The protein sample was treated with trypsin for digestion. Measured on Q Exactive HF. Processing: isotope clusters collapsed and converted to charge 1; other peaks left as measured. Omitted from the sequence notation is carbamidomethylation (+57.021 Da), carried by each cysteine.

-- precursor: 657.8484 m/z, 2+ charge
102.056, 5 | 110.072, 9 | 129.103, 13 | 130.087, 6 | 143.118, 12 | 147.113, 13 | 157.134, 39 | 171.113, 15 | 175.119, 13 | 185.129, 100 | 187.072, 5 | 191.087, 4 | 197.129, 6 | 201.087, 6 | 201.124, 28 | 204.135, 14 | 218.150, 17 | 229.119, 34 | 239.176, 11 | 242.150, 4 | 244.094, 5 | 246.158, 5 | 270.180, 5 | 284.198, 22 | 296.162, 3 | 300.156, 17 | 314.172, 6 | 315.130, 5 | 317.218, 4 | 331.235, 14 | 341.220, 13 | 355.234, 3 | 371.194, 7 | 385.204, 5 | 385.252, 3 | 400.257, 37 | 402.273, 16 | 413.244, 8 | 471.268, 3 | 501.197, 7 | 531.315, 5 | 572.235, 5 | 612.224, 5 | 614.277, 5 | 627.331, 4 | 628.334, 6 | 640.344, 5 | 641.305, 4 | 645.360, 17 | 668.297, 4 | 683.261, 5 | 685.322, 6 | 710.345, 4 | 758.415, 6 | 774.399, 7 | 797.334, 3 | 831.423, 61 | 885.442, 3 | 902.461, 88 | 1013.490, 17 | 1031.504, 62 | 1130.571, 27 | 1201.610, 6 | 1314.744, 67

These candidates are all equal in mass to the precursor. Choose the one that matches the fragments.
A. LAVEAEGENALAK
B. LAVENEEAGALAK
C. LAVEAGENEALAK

Which one? C, LAVEAGENEALAK. A count of matched b and y ions gives 13 for A, 11 for B and 15 for C.

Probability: 99%
Matched peaks: 102.056 is imm E, 129.103 is y1-H2O, 130.087 is y1-NH3, 143.118 is int. AV-CO, 147.113 is y1, 157.134 is a2, 171.113 is int. AV, 185.129 is b2, 187.072 is int. GE, 201.087 is int. EA, 201.124 is y2-NH3, 218.150 is y2, 229.119 is int. VE, 244.094 is int. EN, 284.198 is b3, 296.162 is int. EAL-H2O, 300.156 is int. AVE, 314.172 is int. EAL, 315.130 is int. NEA, 331.235 is y3, 371.194 is int. AVEA, 402.273 is y4, 413.244 is b4, 531.315 is y5, 628.334 is y6-NH3, 645.360 is y6, 774.399 is y7, 831.423 is y8, 885.442 is y9-NH3, 902.461 is y9, 1013.490 is y10-H2O, 1031.504 is y10, 1130.571 is y11, 1201.610 is y12